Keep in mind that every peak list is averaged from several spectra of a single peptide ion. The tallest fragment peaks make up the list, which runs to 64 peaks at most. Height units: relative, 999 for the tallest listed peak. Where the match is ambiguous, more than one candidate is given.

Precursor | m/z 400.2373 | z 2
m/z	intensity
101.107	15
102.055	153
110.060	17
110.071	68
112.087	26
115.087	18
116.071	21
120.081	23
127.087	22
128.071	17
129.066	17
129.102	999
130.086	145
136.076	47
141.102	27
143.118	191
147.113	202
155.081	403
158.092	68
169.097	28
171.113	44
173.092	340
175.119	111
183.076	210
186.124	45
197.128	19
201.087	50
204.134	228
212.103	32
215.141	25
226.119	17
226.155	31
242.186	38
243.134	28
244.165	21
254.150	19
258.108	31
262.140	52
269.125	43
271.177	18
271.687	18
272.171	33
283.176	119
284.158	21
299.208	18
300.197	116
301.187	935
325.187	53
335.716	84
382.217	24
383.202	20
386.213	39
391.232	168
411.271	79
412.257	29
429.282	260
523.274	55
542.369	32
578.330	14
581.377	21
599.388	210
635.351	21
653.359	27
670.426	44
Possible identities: {"EAGLKPGK": 0.99}
PTMs: none | Matched intensity: 84% | Protein match: Galactofuranose-binding protein YtfQ (ytfQ, P39325) | Position in protein: 233-240 | Taxon: Escherichia coli | Residues the ladder does not order: none
Annotation: 101.107 -> imm(K); 102.055 -> a1; 127.087 -> internal-PG-CO; 129.066 -> internal-AG; 129.102 -> y1-H2O; 130.086 -> y1-NH3; 143.118 -> internal-GL-CO; 147.113 -> y1; 155.081 -> internal-PG; 171.113 -> internal-GL; 173.092 -> a2; 183.076 -> b2-H2O; 186.124 -> y2-H2O; 201.087 -> b2; 204.134 -> y2; 226.155 -> internal-KP; 242.186 -> internal-LK; 258.108 -> b3; 271.687 -> y5++; 283.176 -> y3-H2O; 284.158 -> y3-NH3; 299.208 -> internal-GLK; 300.197 -> y6++; 301.187 -> y3; 335.716 -> y7++; 391.232 -> p-H2O++; 411.271 -> y4-H2O; 412.257 -> y4-NH3; 429.282 -> y4; 542.369 -> y5; 578.330 -> b6-H2O; 599.388 -> y6; 635.351 -> b7-H2O; 653.359 -> b7; 670.426 -> y7

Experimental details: Organism: Escherichia coli. How were the ions fragmented? By HCD.